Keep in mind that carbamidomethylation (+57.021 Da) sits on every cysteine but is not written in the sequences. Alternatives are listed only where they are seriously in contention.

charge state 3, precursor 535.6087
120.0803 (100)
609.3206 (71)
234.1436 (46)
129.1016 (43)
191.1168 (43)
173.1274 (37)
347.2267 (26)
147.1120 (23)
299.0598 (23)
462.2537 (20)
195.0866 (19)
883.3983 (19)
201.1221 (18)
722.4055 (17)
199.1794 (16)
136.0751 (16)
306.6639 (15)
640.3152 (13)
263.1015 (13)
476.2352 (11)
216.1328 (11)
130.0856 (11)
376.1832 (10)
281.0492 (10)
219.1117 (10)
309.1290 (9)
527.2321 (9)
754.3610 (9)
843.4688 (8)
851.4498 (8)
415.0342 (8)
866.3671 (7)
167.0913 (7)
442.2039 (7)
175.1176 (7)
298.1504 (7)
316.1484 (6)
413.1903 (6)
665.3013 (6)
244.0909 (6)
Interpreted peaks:
- 147.11: y1 +K
- 234.14: y2 +S
- 347.23: y3 +I
- 462.25: y4 +D
- 609.32: y5 +F
- 722.41: y6 +I
- 851.45: y7 +E
- 219.11: b2 +AF
- 413.19: b4 +GH
- 527.23: b5 +N
- 640.32: b6 +I
- 754.36: b7 +N
- 883.40: b8 +E
- 442.20: b8^2
- 129.10: y1-18
- 130.09: y1-17
- 216.13: y2-18
- 866.37: b8-17
- 191.12: a2
- 167.09: internal GH-28
- 173.13: internal IS-28
- 195.09: internal GH
- 201.12: internal IS
- 244.09: internal NE
- 263.10: internal FD
- 309.13: internal GHN
- 316.15: internal DIS
- 376.18: internal IFD
- 120.08: imm(F)
Putative peptide: AFGHNINEIFDISK, probability 0.99
Mods: none
Precursor mass error: +3.0 ppm
Matched intensity: 83%
Cleavages seen: 11 of 13
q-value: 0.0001
Precursor neutral mass: 1603.804 Da
Order not shown by the fragments: A1-F2, G3-H4

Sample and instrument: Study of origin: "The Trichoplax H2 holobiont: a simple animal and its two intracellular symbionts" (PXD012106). The sample was obtained from Trichoplax sp. H2. The protease here was trypsin. Fragmentation was carried out by HCD, with Q Exactive as the instrument.